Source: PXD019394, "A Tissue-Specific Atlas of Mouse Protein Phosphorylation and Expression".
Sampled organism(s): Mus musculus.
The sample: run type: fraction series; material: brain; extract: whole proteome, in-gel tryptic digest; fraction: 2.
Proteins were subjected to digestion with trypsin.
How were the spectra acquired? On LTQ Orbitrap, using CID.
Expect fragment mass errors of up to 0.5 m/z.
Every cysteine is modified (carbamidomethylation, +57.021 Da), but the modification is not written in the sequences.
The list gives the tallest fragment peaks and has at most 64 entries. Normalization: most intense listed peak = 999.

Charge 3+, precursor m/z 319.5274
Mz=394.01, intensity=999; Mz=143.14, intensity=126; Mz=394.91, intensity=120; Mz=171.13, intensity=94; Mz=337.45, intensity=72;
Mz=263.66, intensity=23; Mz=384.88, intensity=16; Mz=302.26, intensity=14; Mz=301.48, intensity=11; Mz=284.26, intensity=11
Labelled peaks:
| m/z | ion |
|---|---|
| 143.14 | a_2+ |
| 171.13 | b_2+ |
| 337.45 | y_5++ |
| 394.01 | y_6++ |
Likeliest peptide: GLLFLHTR
Estimated probability: 90%
Could also be: none found
Modified residues: none | Chemical formula: C45H73N13O10 | Calculated mass: 955.5603 Da | Precursor mass error: +0.0 ppm | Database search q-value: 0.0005 | Protein: Serine/threonine-protein kinase WNK2 (Wnk2, Q3UH66)